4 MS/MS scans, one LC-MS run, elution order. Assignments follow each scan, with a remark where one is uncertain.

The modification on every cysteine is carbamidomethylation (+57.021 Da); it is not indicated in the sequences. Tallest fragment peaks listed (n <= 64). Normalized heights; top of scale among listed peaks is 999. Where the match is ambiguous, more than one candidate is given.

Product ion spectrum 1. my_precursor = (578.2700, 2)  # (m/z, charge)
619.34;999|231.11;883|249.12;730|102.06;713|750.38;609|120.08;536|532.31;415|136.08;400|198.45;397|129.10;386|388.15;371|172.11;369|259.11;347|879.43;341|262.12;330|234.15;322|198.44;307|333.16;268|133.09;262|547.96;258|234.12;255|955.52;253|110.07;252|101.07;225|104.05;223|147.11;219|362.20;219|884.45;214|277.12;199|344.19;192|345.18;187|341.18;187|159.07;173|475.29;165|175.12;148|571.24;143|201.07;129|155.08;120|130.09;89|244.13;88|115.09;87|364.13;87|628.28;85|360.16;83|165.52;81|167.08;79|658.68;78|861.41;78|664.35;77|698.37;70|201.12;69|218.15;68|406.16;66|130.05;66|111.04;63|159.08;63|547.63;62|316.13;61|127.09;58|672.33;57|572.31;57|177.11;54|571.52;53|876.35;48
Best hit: EFEMSGLQSK, probability 90%
Species: Homo sapiens
Precursor neutral mass: 1154.525 Da
Annotated peaks:
- immonium Q, 101.07
- a1+, 102.06
- immonium M, 104.05
- immonium F, 120.08
- y1-H2O+, 129.10
- y1-NH3+, 130.09
- y1+, 147.11
- y2+, 234.15
- a2+, 249.12
- b2-H2O+, 259.11
- b2+, 277.12
- y3-H2O+, 344.19
- y3-NH3+, 345.18
- y3+, 362.20
- b3-H2O+, 388.15
- b3+, 406.16
- y4+, 475.29
- y5+, 532.31
- y6+, 619.34
- y7+, 750.38
- y8-H2O+, 861.41
- y8+, 879.43

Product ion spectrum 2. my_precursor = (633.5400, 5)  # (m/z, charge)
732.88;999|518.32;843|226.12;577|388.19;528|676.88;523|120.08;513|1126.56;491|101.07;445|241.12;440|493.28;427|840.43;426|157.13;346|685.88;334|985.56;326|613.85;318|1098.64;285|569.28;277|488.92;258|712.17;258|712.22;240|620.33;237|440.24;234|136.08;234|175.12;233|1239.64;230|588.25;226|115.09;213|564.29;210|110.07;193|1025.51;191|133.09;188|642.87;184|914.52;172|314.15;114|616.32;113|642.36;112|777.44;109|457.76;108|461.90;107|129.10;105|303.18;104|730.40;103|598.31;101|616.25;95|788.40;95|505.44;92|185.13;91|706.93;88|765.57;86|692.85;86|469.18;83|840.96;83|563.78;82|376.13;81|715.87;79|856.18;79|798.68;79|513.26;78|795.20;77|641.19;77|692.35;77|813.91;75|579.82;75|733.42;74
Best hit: AIASLHHLAALQGSISQ(deam)PQITGQGTLEHQR, probability 75% / AIASLHHLAALQGSISQPQITGQGTLEHQR at M+1, probability 20%
Deamidation and a 13C precursor both add about 1 Da.
Species: Homo sapiens
Precursor neutral mass: 3162.664 Da
Annotated peaks, assuming the first:
- immonium Q, 101.07
- immonium H, 110.07
- a2+, 157.13
- y1+, 175.12
- b2+, 185.13
- internal-PQ, 226.12
- y2+, 303.18
- y3+, 440.24
- b9++, 457.76
- y13+++, 488.92
- b10++, 493.28
- y9++, 513.26
- y10++, 563.78
- y4+, 569.28
- b12++, 613.85
- y11++, 620.33
- b13++, 642.36
- b14-H2O++, 676.88
- b14++, 685.88
- b7+, 730.40
- y13++, 732.88
- b15-H2O++, 733.42
- y14-H2O++, 788.40
- y7+, 840.43
- b9+, 914.52
- b10+, 985.56
- y9+, 1025.51
- b11+, 1098.64
- y10+, 1126.56
- y11+, 1239.64

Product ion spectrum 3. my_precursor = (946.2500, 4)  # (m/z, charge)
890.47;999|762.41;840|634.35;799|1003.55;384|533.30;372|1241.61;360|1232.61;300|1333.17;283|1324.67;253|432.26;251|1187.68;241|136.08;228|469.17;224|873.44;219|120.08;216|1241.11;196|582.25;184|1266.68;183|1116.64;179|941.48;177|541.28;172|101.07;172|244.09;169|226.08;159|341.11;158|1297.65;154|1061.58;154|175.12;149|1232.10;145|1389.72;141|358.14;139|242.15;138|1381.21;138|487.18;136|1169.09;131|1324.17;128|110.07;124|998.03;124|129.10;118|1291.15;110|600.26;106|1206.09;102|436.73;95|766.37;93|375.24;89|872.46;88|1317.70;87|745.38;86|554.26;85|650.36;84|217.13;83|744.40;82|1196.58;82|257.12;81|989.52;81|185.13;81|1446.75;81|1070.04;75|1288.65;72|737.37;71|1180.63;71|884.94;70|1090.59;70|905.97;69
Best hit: ENDQILAINHTPLDQNISHQQAIALLQQTTGSLR at M+1, probability 90%
Species: Homo sapiens
Precursor neutral mass: 3780.971 Da (M+1 peak)
Annotated peaks:
- immonium Q, 101.07
- immonium H, 110.07
- y1+, 175.12
- internal-LA, 185.13
- b2-H2O+, 226.08
- internal-QI, 242.15
- b2+, 244.09
- internal-QQ, 257.12
- b3-H2O+, 341.11
- internal-NDQ, 358.14
- y3+, 375.24
- y4+, 432.26
- y8-H2O++, 436.73
- b4-H2O+, 469.17
- b4+, 487.18
- y5+, 533.30
- b5-H2O+, 582.25
- b5+, 600.26
- y6+, 634.35
- y7-H2O+, 744.40
- y7-NH3+, 745.38
- y7+, 762.41
- b7-H2O+, 766.37
- y8-H2O+, 872.46
- y8-NH3+, 873.44
- y8+, 890.47
- y9+, 1003.55
- y10+, 1116.64
- y11+, 1187.68
- b21-H2O++, 1196.58
- b22-H2O++, 1232.10
- b22-H2O++ M+1, 1232.61
- b22++, 1241.11
- b22++ M+1, 1241.61
- y23++, 1266.68
- b23-H2O++, 1288.65
- b23++, 1297.65
- b24-H2O++, 1324.17
- b24-NH3++, 1324.67
- b24++, 1333.17
- b25-NH3++, 1381.21
- b25++, 1389.72

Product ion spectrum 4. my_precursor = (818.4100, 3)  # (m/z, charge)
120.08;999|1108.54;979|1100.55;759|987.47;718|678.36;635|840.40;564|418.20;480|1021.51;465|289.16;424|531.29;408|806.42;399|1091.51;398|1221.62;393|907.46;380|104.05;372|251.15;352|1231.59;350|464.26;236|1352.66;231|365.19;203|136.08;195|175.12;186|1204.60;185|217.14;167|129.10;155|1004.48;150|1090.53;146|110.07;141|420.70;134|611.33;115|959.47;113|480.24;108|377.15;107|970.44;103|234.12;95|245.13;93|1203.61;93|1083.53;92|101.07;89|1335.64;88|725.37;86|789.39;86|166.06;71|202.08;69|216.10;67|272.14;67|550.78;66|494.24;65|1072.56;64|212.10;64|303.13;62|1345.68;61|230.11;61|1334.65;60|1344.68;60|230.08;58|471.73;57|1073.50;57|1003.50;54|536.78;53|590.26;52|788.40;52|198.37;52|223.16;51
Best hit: LHNVFNDFLMLSNTQFIENR at M+1, probability 90%
Precursor neutral mass: 2452.208 Da (M+1 peak)
Annotated peaks:
- immonium Q, 101.07
- immonium M, 104.05
- immonium H, 110.07
- immonium F, 120.08
- y1+, 175.12
- internal-SN, 202.08
- internal-TQ-H2O, 212.10
- internal-NT, 216.10
- internal-LM-CO, 217.14
- a2+, 223.16
- internal-ND, 230.08
- internal-TQ, 230.11
- internal-LM, 245.13
- b2+, 251.15
- y2-NH3+, 272.14
- y2+, 289.16
- internal-SNT, 303.13
- b3+, 365.19
- internal-FND, 377.15
- y3+, 418.20
- b7++, 420.70
- b4+, 464.26
- b8++, 494.24
- y4+, 531.29
- b9++, 550.78
- b5+, 611.33
- y5+, 678.36
- b6+, 725.37
- y6-H2O+, 788.40
- y6-NH3+, 789.39
- y6+, 806.42
- b7+, 840.40
- y7+, 907.46
- a8+, 959.47
- b8-NH3+, 970.44
- b8+, 987.47
- y8-H2O+, 1003.50
- y8-NH3+, 1004.48
- y8+, 1021.51
- a9+, 1072.56
- b9-NH3+, 1083.53
- y9-H2O+, 1090.53
- y9-NH3+, 1091.51
- b9+, 1100.55
- y9+, 1108.54
- y10-H2O+, 1203.61
- y10-NH3+, 1204.60
- y10+, 1221.62
- b10+, 1231.59
- y11-H2O+, 1334.65
- y11-NH3+, 1335.64
- b11+, 1344.68
- b11+ M+1, 1345.68
- y11+, 1352.66

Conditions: Taxon: Homo sapiens. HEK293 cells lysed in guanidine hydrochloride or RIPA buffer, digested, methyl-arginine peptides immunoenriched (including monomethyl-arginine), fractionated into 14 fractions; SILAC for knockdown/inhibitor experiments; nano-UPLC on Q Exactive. The digestion used trypsin. The fragments were produced by HCD.